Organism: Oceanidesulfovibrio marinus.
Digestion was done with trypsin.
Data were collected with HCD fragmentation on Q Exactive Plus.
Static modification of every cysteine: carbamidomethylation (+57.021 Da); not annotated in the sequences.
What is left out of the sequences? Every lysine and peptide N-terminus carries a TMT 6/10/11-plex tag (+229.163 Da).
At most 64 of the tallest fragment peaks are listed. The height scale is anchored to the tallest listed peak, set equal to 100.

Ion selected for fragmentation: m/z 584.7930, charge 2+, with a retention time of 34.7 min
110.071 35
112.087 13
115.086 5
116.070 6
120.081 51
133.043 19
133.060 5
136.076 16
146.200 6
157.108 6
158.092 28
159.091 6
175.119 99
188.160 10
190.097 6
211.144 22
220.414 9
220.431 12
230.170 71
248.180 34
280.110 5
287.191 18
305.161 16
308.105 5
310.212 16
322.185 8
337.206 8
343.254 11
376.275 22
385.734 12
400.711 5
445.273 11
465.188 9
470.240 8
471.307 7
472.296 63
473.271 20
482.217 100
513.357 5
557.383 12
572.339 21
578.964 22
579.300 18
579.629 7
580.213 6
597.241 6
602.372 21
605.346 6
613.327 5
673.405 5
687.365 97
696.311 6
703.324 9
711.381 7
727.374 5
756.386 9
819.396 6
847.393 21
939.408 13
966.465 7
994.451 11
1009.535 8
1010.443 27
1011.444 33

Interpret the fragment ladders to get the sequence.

The precursor sits at m/z 584.7930 with charge 2+, so the neutral mass is 1167.571 Da.

y fragments, read from the C-terminus, starting with one water and one proton (19.018):
y1 175.119: +156.101 = R
y2 322.185: +147.066 = F
y3 482.217: +160.032 = C(+57.02)
y4 597.241: +115.024 = D
y5 696.311: +99.070 = V
End of the y ladder to MH+: 472.27 = possibly D + Q, or E + N, or G + W, after taking off the terminal +229.16

b ladder, read from the N-terminal end, beginning with a proton (1.007):
b1 287.191: +286.184 = G with the terminal +229.16
b2 473.271: +186.080 = W
b3 572.339: +99.068 = V
b4 687.365: +115.026 = D
b5 847.393: +160.028 = C(+57.02)
Mass difference, last b ion to MH+ minus H2O: 303.18 = possibly F + R

The matched peptide is GWVDCFR, calculated mass 1167.570 Da.

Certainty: 99%
What each peak is: {"y1": 175.119, "y2": 322.185, "y3": 482.217, "y4": 597.241, "y5": 696.311, "b1": 287.191, "b2": 473.271, "b3": 572.339, "b4": 687.365, "b5": 847.393, "y1-H2O": 157.108, "y1-NH3": 158.092, "y2-NH3": 305.161, "y3-NH3": 465.188, "y4-NH3": 580.213, "a2": 445.273, "a5": 819.396, "CF-CO internal": 280.110, "CF internal": 308.105, "immonium R-NH3": 112.087, "immonium F": 120.081, "immonium C(cam)": 133.043, "immonium W": 159.091, "whole tag": 230.170}